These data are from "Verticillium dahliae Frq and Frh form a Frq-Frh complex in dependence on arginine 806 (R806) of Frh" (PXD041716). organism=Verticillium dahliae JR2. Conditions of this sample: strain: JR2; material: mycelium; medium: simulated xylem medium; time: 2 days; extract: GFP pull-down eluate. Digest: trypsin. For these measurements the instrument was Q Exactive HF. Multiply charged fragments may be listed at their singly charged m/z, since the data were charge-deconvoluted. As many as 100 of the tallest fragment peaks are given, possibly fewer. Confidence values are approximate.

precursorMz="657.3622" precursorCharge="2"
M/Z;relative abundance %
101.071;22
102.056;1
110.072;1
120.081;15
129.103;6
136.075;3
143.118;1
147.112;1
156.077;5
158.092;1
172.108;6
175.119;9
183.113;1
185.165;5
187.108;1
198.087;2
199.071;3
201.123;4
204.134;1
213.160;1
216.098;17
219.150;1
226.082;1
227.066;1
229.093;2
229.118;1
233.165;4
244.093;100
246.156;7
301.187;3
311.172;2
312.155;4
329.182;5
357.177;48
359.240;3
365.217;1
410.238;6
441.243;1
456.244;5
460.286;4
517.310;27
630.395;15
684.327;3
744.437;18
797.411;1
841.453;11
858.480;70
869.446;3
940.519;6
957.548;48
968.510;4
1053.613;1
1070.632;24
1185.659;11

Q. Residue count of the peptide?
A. 12 residues in total.

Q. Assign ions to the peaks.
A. y1 175.119, y2 246.156, y3 359.240, y4 460.286, y5 517.310, y6 630.395, y7 744.437, y8 858.480, y9 957.548, y10 1070.632, y11 1185.659, b2 244.093, b3 357.177, b4 456.244, b6 684.327, b7 797.411, y1-NH3 158.092, y8-NH3 841.453, y9-NH3 940.519, y10-NH3 1053.613, b2-H2O 226.082, a1 101.071, a2 216.098, a3 329.182, int LV-CO 185.165, int DL-CO 201.123, int LV 213.160, int NN 229.093, int DL 229.118, int LVNN 441.243

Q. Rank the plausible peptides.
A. [+57.0215]-ADLVNNLGTIAR
Assignment confidence: good, 85%
Alternatives: none